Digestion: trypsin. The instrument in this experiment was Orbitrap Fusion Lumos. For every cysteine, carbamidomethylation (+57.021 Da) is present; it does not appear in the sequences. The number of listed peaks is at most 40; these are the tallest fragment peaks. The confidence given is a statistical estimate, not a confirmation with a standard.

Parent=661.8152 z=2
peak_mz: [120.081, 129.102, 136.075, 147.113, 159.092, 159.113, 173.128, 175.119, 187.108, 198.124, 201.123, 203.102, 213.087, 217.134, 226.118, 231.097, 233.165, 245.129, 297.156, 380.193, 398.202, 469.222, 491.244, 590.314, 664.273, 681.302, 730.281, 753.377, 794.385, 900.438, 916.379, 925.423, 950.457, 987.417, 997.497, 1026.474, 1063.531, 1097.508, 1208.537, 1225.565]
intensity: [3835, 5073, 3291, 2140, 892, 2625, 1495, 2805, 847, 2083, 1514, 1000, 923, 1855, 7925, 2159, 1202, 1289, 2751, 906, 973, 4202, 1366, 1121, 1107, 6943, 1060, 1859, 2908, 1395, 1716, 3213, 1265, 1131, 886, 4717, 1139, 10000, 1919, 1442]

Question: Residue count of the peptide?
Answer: Its length is 11 residues.

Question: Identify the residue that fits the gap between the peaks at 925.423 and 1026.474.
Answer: For a gap of 101.051, the match is threonine (T), with residue mass 101.048.

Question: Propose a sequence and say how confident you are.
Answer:
1) PQATMLPDMYR, probability 0.99

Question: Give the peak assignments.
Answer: 175.119 -> y1+, 469.222 -> y3+, 681.302 -> y5+, 794.385 -> y6+, 925.423 -> y7+, 1026.474 -> y8+, 1097.508 -> y9+, 1225.565 -> y10+, 226.118 -> b2+, 297.156 -> b3+, 398.202 -> b4+, 664.273 -> y5-NH3+, 1208.537 -> y10-NH3+, 380.193 -> b4-H2O+, 198.124 -> a2+, 213.087 -> int(PD), 136.075 -> imm. Y

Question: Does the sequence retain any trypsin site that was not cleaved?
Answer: No site was missed.